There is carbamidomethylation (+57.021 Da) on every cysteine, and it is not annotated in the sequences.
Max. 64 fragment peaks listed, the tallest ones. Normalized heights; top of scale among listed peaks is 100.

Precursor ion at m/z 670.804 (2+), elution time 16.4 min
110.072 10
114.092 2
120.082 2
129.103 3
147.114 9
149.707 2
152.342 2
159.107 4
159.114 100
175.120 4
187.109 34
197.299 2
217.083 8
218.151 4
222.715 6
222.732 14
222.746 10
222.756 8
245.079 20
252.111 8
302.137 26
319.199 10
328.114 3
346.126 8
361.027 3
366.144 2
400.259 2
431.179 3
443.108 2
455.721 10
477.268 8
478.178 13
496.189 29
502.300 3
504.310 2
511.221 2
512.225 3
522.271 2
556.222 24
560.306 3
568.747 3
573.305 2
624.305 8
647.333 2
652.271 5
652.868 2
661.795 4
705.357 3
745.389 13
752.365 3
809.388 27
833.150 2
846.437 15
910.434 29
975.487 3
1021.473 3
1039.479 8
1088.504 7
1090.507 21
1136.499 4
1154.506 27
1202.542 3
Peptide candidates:
1. SVDETGQM[Oxidation]SATAK, near certain, 99%
PTMs: oxidation on M8; Formula: C52H89N15O24S; Intensity explained: 68%; Cleavages seen: 10 of 12; Protein match: Retinol-binding protein 4 (RBP4, P02753); Protein positions: 64-76; Observed mass: 1339.593 Da
Fragment assignments:
  129.10 y1-H2O
  147.11 y1
  159.11 a2
  187.11 b2
  217.08 internal-DE-CO
  218.15 y2
  245.08 internal-DE
  302.14 b3
  319.20 y3
  328.11 internal-DET-H2O
  346.13 internal-DET
  431.18 b4
  455.72 y9 2+
  477.27 y5
  560.31 y6-CH4SO
  568.75 y11-H2O 2+
  624.31 y6
  745.39 y8-CH4SO
  752.37 y7
  809.39 y8
  846.44 y9-CH4SO
  910.43 y9
  1021.47 y10-H2O
  1039.48 y10
  1090.51 y11-CH4SO
  1136.50 y11-H2O
  1154.51 y11

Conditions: The biological source of the sample is Homo sapiens. Experimental condition: material: kidney tissue; method: LC-MS/MS, Q Exactive HF. Tandem mass spectra were obtained by HCD.